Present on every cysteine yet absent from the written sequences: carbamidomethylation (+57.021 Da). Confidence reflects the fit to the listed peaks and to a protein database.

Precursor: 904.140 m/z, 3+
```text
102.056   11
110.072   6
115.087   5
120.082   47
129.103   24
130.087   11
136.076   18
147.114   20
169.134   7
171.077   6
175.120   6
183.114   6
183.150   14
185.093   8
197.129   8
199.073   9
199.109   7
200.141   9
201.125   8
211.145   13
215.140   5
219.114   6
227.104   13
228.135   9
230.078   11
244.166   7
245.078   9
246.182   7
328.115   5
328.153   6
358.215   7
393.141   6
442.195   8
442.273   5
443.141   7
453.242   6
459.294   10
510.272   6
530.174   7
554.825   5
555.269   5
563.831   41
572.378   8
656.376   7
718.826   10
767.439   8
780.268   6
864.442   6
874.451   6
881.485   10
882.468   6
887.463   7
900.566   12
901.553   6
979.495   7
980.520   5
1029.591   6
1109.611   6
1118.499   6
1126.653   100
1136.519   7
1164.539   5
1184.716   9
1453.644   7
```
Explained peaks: 147.114: y1 +K; 246.182: y2 +V; 459.294: y4 +NV; 572.378: y5 +L; 900.566: y8 +TNI; 1029.591: y9 +E; 1126.653: y10 +P; 563.831: y10^2; 1136.519: b10; 129.103: y1-H2O; 130.087: y1-NH3; 442.273: y4-NH3; 554.825: y10-H2O^2; 199.073: b2-H2O; 328.115: b3-H2O; 443.141: b4-H2O; 530.174: b5-H2O; 780.268: b7-H2O; 1118.499: b10-H2O; 1453.644: b13-H2O; 102.056: a1; 183.150: internal PI-CO; 197.129: internal TL-H2O; 199.109: internal PE-CO; 200.141: internal NI-CO; 211.145: internal PI; 215.140: internal TL; 227.104: internal PE; 228.135: internal NI; 245.078: internal ED; 328.153: internal PET; 358.215: internal PIF; 442.195: internal PETN; 120.082: immonium F; 136.076: immonium Y
Top candidate: ESEDSSYKPIFSTLPETNILNVVK
Certainty: 0.90
Molecular formula: C121H192N28O42 | Intensity explained: 71% | Protein match: SMC5-SMC6 complex localization factor protein 2 (SLF2, Q8IX21) | Protein's organism: Homo sapiens | Measured neutral mass: 2709.398 Da | Order not fixed by the main ion series: E1-I10, F11-L14, T17-I19, N21-V22

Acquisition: Species sampled: Homo sapiens. Conditions of this sample: material: cell line; strain: A2780. Proteins were subjected to digestion with trypsin. Fragmentation: HCD.